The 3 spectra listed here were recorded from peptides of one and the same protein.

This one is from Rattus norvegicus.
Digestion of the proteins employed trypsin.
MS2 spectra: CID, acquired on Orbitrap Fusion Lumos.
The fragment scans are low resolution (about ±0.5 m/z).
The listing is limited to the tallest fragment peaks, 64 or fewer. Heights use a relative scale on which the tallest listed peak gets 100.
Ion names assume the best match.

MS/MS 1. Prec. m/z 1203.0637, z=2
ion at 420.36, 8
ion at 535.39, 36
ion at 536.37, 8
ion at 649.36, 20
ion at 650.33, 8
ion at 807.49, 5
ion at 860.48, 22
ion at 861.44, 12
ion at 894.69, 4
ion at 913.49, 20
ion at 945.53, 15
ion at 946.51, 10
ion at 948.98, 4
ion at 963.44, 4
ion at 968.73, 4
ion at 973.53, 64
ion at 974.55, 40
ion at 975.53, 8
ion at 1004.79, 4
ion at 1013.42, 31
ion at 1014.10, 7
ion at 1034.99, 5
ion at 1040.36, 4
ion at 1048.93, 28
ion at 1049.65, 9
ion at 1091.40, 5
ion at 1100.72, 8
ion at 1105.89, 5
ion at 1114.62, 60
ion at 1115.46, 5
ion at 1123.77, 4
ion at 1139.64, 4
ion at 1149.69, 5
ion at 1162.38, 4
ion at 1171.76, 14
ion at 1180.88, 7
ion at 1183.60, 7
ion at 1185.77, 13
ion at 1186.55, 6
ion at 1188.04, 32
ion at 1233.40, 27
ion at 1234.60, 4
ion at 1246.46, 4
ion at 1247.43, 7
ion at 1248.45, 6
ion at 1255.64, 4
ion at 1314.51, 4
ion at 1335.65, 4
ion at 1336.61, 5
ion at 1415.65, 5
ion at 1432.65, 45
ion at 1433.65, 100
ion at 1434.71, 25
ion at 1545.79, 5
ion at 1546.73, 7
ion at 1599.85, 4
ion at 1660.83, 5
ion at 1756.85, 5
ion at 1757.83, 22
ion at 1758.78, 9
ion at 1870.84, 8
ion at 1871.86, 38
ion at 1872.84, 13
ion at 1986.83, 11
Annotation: 973.53 (b6+) | 1432.65 (y12+) | 974.55 (b6+ isotope) | 535.39 (b2+) | 1013.42 (b15++) | 860.48 (b5+) | 649.36 (b3+) | 945.53 (a6+) | 861.44 (b5+ isotope) | 420.36 (b1+) | 650.33 (b3+ isotope) | 1870.84 (y16+) | 536.37 (b2+ isotope) | 1756.85 (y15+) | 1415.65 (y12-NH3+) | 1545.79 (y13+) | 1149.69 (b8-H2O+) | 807.49 (y7+) | 1091.40 (y9+) | 963.44 (y8+) | 1335.65 (y11+) | 1139.64 (a8+)
Likeliest peptide: [+304.2071]-DDNPNLPPFQRPEAEAMC[+57.0215]
Reliability: confident

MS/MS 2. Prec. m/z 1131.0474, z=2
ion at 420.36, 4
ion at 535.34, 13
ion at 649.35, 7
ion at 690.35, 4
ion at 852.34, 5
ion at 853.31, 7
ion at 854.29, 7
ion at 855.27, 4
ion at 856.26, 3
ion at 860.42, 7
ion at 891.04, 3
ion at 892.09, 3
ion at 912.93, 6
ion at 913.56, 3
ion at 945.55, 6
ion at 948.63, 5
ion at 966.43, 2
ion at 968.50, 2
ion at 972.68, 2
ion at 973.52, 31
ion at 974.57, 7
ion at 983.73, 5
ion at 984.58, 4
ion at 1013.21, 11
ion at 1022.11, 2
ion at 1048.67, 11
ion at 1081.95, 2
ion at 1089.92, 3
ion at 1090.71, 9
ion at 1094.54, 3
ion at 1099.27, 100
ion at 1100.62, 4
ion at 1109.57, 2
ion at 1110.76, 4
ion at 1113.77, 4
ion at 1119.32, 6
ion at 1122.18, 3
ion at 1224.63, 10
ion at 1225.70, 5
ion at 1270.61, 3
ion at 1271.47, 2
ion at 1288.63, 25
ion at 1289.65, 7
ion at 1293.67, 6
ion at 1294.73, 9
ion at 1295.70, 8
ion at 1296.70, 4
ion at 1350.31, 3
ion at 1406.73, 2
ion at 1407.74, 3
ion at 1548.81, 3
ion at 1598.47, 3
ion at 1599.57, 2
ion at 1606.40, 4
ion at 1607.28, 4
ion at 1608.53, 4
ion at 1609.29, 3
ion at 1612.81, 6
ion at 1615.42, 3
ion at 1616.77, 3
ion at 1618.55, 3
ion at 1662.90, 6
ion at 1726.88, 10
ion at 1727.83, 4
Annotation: 973.52 (b6+) | 1288.63 (y11+) | 535.34 (b2+) | 1048.67 (b16++) | 1013.21 (b15++) | 1726.88 (y15+) | 649.35 (b3+) | 974.57 (b6+ isotope) | 1289.65 (y11+ isotope) | 860.42 (b5+) | 945.55 (a6+) | 1612.81 (y14+) | 420.36 (b1+) | 1727.83 (y15+ isotope) | 1122.18 (prec-H2O++) | 1270.61 (y11-H2O+) | 1094.54 (y9+) | 1271.47 (y11-H2O+ isotope)
Likeliest peptide: [+304.2071]-DDNPNLPPFQRPEAEAM[+15.9949]
Reliability: confident

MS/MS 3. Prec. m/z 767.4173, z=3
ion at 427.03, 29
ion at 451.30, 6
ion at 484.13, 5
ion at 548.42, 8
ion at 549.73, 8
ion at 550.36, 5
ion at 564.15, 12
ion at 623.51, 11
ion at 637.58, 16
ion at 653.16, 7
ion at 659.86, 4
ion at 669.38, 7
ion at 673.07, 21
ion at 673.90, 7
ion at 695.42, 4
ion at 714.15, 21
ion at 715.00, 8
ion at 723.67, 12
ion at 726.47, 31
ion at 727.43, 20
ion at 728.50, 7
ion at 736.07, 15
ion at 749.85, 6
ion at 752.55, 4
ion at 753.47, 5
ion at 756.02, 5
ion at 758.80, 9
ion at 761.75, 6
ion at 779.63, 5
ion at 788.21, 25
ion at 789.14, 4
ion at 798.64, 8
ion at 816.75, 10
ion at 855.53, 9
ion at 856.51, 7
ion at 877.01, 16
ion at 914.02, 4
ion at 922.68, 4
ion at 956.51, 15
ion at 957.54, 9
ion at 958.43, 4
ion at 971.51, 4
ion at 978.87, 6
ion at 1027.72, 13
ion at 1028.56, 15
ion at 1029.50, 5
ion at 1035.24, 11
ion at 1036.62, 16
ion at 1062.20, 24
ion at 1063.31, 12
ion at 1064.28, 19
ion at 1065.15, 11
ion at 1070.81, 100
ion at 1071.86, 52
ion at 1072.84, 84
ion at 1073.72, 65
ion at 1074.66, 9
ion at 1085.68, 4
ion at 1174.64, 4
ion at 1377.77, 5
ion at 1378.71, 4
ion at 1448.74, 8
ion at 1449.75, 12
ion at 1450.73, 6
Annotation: 726.47 (y7+) | 427.03 (b2++) | 788.21 (b8++) | 673.07 (b6++) | 637.58 (b5++) | 956.51 (y9+) | 1027.72 (y10+) | 723.67 (b7++) | 564.15 (b4++) | 816.75 (b9++) | 957.54 (y9+ isotope) | 855.53 (y8+) | 1448.74 (y13+) | 669.38 (y6+) | 978.87 (b12++) | 1174.64 (y11+)
Likeliest peptide: [+304.2071]-K[+304.2071]DNC[+57.0215]FATEGPNLVAR
Reliability: confident

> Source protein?
Albumin (Alb, P02770).

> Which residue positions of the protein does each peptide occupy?
DDNPNLPPFQRPEAEAM (131-147), DDNPNLPPFQRPEAEAMC (131-148), KDNCFATEGPNLVAR (588-602).

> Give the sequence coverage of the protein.
Coverage 5% (33/608 residues).